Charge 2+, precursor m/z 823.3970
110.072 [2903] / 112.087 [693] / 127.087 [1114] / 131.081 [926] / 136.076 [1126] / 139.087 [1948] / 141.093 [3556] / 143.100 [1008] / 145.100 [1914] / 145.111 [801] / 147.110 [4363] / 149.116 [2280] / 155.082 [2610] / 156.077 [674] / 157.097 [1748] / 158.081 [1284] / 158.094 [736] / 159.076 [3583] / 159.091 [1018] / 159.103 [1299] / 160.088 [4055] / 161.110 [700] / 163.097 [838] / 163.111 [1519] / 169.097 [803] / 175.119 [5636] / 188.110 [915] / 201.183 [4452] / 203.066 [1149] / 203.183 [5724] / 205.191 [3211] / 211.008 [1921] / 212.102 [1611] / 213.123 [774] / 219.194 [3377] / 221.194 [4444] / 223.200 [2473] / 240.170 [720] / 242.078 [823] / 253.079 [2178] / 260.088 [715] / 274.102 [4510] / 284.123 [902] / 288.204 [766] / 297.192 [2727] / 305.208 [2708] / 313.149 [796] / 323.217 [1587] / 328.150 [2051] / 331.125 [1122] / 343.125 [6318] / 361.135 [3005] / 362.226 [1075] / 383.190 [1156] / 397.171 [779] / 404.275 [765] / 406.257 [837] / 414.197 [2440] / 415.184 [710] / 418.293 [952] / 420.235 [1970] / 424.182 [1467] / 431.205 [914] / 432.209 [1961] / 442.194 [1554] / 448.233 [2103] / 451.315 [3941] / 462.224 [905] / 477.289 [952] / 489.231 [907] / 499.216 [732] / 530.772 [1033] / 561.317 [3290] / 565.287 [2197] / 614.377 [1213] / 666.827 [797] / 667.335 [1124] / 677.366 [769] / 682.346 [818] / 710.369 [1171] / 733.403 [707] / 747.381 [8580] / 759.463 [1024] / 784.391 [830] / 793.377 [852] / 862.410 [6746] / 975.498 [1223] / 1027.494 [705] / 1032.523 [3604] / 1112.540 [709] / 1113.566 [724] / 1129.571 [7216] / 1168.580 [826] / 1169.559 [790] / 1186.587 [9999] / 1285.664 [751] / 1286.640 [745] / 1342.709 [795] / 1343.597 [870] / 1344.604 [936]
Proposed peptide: TGDSVGPGIDGEIC(+57.02)IR [very high, 99%]
Molecular formula: C67H112N20O26S
Calculated monoisotopic mass: 1644.7777 Da
Bonds covered: 13 of 15
Species: Penaeus vannamei
Observed mass: 1644.779 Da
Peak identities: y(1) = 175.119; y(2) = 288.204; y(3) = 448.233; y(4) = 561.317; y(6) = 747.381; y(7) = 862.410; y(8) = 975.498; y(9) = 1032.523; y(10) = 1129.571; y(10)^2 = 565.287; y(11) = 1186.587; y(12) = 1285.664; b(2) = 159.076; b(3) = 274.102; b(4) = 361.135; b(9) = 784.391; y(1)-17 = 158.094; y(3)-17 = 431.205; y(10)-17 = 1112.540; y(11)-18 = 1168.580; y(11)-17 = 1169.559; b(4)-18 = 343.125; b(5)-18 = 442.194; b(6)-18 = 499.216; a(2) = 131.081; internal-GPG = 212.102; internal-GDS-18 = 242.078; internal-GDS = 260.088; internal-PGID = 383.190; internal-IDGE = 415.184; immonium R-17 = 112.087

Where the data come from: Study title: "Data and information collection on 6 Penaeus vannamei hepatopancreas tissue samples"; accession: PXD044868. The sample derives from Penaeus vannamei. The digestion used trypsin. The peptides were measured on Q Exactive HF.